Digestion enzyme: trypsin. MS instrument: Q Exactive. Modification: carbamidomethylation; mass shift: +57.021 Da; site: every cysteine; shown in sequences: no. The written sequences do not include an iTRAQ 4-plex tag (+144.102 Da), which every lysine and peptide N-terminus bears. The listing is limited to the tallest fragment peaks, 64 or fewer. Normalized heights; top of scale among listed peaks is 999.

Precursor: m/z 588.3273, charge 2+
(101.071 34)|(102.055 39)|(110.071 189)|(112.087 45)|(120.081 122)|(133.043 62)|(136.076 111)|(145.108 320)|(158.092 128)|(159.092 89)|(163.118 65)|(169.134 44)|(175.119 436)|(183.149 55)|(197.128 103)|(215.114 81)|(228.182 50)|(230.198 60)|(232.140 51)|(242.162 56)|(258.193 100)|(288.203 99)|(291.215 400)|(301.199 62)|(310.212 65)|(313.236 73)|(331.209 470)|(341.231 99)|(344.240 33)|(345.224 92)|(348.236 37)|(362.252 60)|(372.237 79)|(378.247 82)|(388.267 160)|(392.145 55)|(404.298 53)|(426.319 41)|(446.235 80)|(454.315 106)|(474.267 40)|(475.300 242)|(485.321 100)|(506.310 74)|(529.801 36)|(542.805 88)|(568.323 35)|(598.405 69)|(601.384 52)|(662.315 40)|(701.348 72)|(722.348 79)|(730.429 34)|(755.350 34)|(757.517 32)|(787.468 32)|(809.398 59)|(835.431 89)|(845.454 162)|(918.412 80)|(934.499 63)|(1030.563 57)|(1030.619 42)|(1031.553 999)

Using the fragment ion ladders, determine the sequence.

Precursor record: m/z 588.3273 | charge 2+ | neutral mass 1174.640 Da.

y ions in order from the C-terminus, measured from water plus a proton (19.018):
y1 175.119: +156.101 = R
y2 232.140: +57.021 = G
y3 331.209: +99.069 = V
y4 446.235: +115.026 = D
y6 722.348: +276.113 = a gap consistent with E + F
y7 835.431: +113.083 = L/I
y8 934.499: +99.068 = V
Delta (MH+ - last y): 241.15 = P with the terminal +144.10

b series from the N-terminal end, starting value H+ (1.007):
b1 242.162: +241.155 = P with the terminal +144.10
b2 341.231: +99.069 = V
b3 454.315: +113.084 = L/I
b4 601.384: +147.069 = F
b5 730.429: +129.045 = E
b6 845.454: +115.025 = D
Mass difference, last b ion to MH+ minus H2O: 312.18 = a gap consistent with R + R

Peptide matched to the spectrum: PVIFEDVGR, computed mass 1174.647 Da. The masses do not tell L from I, so that choice is not read from the ladders.

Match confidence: 99%
Peak assignments:
ion	m/z
y3	331.209
y1	175.119
cleaved tag	145.108
b6	845.454
y1-NH3	158.092
imm(F)	120.081
b3	454.315
b2	341.231
y7	835.431
y2-NH3	215.114
y4	446.235
y6	722.348
a2	313.236
y8	934.499
b1	242.162
internal-FED	392.145
b4	601.384
y2	232.140
imm(R-NH3)	112.087
a3	426.319
imm(E)	102.055
b5	730.429